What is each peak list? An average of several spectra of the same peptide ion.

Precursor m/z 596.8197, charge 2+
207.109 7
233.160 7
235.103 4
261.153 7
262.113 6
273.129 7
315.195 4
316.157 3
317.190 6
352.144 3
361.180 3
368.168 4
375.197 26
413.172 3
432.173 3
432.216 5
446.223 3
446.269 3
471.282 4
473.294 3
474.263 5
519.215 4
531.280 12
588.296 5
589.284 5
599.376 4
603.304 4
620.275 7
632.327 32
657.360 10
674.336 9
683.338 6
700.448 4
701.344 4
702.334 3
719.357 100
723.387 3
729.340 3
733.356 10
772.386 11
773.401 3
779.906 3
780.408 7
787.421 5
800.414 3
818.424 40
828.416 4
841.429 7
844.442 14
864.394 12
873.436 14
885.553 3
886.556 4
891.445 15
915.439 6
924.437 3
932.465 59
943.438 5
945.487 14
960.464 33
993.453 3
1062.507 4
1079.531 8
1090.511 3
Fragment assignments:
| m/z | ion |
|---|---|
| 317.190 | y3 +AAR |
| 432.216 | y4 +D |
| 531.280 | y5 +V |
| 632.327 | y6 +T |
| 719.357 | y7 +S |
| 818.424 | y8 +V |
| 932.465 | y9 +N |
| 1079.531 | y10 +F |
| 261.153 | b2 +LF |
| 375.197 | b3 +N |
| 474.263 | b4 +V |
| 701.344 | y7-H2O |
| 702.334 | y7-NH3 |
| 800.414 | y8-H2O |
| 915.439 | y9-NH3 |
| 1062.507 | y10-NH3 |
| 233.160 | a2 |
| 446.269 | a4 |
| 588.296 | precursor-NH3^2+ |
| 262.113 | int. FN |
| 361.180 | int. FNV |
Best match: LFNVSTVDAAR [0.99]
Modifications: none | Residues whose order the peaks leave open: A9-R11

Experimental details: The sample was prepared from Zea mays. Which fragmentation method? CID.